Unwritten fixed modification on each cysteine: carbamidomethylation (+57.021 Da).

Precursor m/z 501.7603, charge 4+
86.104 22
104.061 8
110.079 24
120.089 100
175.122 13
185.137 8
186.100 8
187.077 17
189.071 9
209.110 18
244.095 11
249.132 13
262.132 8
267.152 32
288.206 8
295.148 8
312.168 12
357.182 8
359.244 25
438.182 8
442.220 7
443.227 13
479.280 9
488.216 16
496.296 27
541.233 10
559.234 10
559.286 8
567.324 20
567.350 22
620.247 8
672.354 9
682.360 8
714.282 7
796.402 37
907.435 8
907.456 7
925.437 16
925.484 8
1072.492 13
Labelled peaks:
175.12: y_1
288.21: y_2
359.24: y_3
496.30: y_4
567.32: y_5
682.36: y_6
796.40: y_7
925.44: y_8
1072.49: y_9
357.18: b_4
488.22: b_5
672.35: b_7
479.28: y_4-NH3
907.44: y_8-H2O
244.10: int. DAG
Possible peptides:
1. LDAGMLAIFFENDAHALR (99%)
Molecular formula: C90H138N24O26S; Calculated mass: 2002.9935 Da; Precursor error: +9.3 ppm; Matched intensity: 37%; Bonds covered: 12 of 17; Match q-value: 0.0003; Measured neutral mass: 2003.012 Da

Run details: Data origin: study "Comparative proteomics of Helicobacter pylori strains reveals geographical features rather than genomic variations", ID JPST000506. Experimental condition: organism: Helicobacter pylori. For digestion, trypsin was used.